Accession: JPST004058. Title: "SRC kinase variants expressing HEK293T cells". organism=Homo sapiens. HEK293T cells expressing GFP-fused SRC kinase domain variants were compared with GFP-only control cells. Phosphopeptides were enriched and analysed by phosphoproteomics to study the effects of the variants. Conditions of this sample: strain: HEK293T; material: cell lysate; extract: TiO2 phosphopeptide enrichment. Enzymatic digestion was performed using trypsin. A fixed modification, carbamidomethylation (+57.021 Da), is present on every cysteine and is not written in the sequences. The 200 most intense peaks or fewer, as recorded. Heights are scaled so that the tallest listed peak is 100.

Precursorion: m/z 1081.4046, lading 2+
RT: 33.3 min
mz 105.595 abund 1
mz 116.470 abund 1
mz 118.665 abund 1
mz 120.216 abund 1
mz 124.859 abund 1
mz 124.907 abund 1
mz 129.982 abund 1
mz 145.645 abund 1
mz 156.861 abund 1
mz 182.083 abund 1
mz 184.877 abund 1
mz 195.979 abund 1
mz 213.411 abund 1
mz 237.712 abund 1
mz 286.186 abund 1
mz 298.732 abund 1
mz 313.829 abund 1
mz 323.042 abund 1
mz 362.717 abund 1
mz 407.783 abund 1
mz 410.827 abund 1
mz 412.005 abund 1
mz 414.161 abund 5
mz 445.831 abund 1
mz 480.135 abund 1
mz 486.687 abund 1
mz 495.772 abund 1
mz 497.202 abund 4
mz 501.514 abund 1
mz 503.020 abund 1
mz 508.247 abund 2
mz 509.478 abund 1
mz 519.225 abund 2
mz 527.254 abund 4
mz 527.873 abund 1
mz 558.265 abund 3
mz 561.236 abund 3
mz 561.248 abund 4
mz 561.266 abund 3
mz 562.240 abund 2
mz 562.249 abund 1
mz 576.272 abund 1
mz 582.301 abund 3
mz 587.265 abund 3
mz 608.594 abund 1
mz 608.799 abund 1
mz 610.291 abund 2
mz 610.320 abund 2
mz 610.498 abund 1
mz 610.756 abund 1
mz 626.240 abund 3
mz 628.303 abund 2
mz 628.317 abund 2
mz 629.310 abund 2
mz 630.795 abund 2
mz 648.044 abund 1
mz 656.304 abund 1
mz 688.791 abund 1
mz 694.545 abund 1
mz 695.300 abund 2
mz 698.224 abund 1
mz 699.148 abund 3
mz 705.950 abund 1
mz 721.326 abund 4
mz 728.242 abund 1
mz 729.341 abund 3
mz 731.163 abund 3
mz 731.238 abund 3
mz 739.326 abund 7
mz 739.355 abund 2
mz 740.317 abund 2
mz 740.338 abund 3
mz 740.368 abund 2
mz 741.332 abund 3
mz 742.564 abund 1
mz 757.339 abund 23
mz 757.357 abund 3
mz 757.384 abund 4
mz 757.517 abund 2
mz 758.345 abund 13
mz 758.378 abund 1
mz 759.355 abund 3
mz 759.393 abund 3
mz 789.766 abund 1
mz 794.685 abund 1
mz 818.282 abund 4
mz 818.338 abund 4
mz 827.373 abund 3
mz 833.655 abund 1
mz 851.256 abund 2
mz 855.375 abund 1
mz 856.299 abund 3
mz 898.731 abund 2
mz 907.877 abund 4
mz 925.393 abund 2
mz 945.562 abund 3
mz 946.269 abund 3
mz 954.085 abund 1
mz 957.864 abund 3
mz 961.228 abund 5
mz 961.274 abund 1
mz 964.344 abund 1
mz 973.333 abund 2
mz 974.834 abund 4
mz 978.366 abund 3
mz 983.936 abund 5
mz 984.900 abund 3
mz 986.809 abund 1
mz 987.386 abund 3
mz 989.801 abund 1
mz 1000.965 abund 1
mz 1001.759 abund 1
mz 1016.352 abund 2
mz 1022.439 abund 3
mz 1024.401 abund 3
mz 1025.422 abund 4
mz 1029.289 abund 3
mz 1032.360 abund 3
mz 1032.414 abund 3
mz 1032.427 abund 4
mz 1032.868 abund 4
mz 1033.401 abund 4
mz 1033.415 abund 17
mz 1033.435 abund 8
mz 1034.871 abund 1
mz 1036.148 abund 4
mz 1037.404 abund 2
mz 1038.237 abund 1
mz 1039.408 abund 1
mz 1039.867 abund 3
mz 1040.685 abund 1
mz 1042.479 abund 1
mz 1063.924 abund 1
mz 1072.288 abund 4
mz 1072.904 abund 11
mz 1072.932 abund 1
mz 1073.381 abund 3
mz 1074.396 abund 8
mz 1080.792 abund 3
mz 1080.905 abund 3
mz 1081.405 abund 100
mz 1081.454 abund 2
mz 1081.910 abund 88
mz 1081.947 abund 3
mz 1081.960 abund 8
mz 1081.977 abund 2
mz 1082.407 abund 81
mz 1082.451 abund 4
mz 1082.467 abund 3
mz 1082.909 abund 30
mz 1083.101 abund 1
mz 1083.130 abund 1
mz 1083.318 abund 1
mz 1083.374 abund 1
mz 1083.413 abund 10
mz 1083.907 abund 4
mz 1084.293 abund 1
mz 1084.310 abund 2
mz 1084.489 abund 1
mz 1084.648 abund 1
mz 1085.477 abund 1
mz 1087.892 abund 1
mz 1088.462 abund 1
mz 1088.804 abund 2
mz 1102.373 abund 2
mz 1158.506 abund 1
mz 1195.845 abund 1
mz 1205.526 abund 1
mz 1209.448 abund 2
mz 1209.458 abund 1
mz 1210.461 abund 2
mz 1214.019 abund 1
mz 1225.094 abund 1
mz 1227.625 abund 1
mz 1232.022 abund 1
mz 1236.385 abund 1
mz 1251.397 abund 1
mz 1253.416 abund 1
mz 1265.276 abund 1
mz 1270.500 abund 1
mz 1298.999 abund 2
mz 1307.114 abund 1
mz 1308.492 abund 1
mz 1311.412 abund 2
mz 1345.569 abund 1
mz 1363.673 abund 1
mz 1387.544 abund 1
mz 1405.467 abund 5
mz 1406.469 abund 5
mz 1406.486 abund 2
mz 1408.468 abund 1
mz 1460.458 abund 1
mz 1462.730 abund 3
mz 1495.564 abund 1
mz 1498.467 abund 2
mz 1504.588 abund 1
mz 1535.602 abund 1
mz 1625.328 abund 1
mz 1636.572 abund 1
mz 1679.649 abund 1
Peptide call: YSYLTEPGMS[Phospho]PQS[Phospho]PCER - confident, 99%
PTMs: phosphorylation on S10 and phosphorylation on S13 | Calculated mass: 2160.7935 Da | Backbone bonds with an ion: 9 of 16 | Measured neutral mass: 2160.795 Da | Order not fixed by the main ion series: Y1-Y3, P7-G8, M9-S10, P14-R17
Explained peaks: b3 (414.161), b4 (527.254), y4 (561.248), y4 isotope (562.249), b5-H2O (610.291), b5 (628.303), y5 (728.242), a6 (729.341), b6-H2O (739.326), b6 (757.339), y13 2+ (818.282), y7-H3PO4 (855.375), y6 (856.299), prec-H3PO4 2+ (1032.414), prec-NH3 2+ (1072.904), prec 2+ (1081.405), prec 2+ isotope (1081.910), b10 (1209.448), y10-H3PO4 (1210.461), y9 (1251.397), y11 (1405.467), y11 isotope (1406.469)